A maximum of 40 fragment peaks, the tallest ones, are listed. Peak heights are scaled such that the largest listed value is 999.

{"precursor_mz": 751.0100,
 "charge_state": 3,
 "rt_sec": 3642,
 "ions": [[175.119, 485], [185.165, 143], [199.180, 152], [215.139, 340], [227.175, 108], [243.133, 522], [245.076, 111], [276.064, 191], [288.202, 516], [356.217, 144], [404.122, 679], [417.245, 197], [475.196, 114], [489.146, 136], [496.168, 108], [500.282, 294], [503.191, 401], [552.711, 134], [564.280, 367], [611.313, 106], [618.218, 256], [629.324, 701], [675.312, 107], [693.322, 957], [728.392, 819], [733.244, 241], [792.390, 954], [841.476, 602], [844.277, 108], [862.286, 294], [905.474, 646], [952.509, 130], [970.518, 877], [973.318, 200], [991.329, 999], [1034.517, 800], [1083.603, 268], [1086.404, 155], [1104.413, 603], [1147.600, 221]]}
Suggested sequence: C(cam)DQVDDEELIELVEM(ox)E(me)VR
Est. probability: 85%
Next best: none
Calculated monoisotopic mass: 2250.0032 Da | Share of listed intensity explained: 93% | Bonds covered: 15 of 17
Explained peaks: 175.119 y1, 417.245 y3, 564.280 y4, 693.322 y5, 792.390 y6, 905.474 y7, 1034.517 y8, 1147.600 y9, 276.064 b2, 404.122 b3, 503.191 b4, 618.218 b5, 733.244 b6, 862.286 b7, 991.329 b8, 1104.413 b9, 500.282 y4-64, 629.324 y5-64, 675.312 y5-18, 728.392 y6-64, 841.476 y7-64, 970.518 y8-64, 1083.603 y9-64, 844.277 b7-18, 973.318 b8-18, 1086.404 b9-18, 475.196 a4, 199.180 LI-28 internal, 215.139 EL-28 internal, 227.175 LI internal, 243.133 EL internal, 245.076 DE internal, 356.217 ELI internal, 489.146 DDEE internal

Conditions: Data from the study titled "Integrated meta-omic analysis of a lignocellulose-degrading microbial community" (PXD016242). Experimental condition: organism: SEM1b microbial consortium (Ruminiclostridium thermocellum, Coprothermobacter proteolyticus, Methanothermobacter thermautotrophicus and others); material: cells from culture; medium: spruce cellulose medium; time: 18 h. Protein cleavage by trypsin. Acquisition: HCD on Q Exactive.